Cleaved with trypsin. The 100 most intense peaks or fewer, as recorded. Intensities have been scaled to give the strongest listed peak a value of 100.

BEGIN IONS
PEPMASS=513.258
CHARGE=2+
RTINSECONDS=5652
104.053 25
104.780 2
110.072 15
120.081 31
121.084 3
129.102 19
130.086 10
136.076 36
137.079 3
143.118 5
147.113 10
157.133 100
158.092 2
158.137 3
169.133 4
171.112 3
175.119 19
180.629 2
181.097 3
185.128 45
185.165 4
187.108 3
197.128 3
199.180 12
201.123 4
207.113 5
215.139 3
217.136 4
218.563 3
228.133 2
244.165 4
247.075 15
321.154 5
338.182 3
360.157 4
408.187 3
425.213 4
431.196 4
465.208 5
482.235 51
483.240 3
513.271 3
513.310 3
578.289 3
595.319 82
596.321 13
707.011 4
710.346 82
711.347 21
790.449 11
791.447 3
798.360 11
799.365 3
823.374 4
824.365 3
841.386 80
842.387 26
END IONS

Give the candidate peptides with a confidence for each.
ALMDLGSYR
Chance of being right: 0.99
Could also be: nothing close

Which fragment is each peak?
157.133 [a2], 710.346 [y6], 595.319 [y5], 841.386 [y7], 482.235 [y4], 185.128 [b2], 136.076 [immonium Y], 842.387 [y7 isotope], 104.053 [immonium M], 711.347 [y6 isotope], 175.119 [y1], 247.075 [internal MD], 596.321 [y5 isotope], 143.118 [internal LG-CO], 465.208 [y4-NH3], 321.154 [y2-NH3], 360.157 [internal LMD], 425.213 [y3], 431.196 [b4], 823.374 [y7-H2O], 824.365 [y7-NH3], 158.137 [a2 isotope], 338.182 [y2], 171.112 [internal LG], 483.240 [y4 isotope], 408.187 [y3-NH3], 137.079 [immonium Y isotope], 578.289 [y5-NH3], 158.092 [y1-NH3]

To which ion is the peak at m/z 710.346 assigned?
The signal at m/z 710.346 corresponds to y6, namely the last 6 residues (DLGSYR), charge 1+.

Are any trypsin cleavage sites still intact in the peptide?
No missed sites.

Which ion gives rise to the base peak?
mz=157.133; ion=a2; description=the first 2 residues (AL), charge 1+, minus CO

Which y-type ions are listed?
y1, y2, y3, y4, y5, y6 and y7.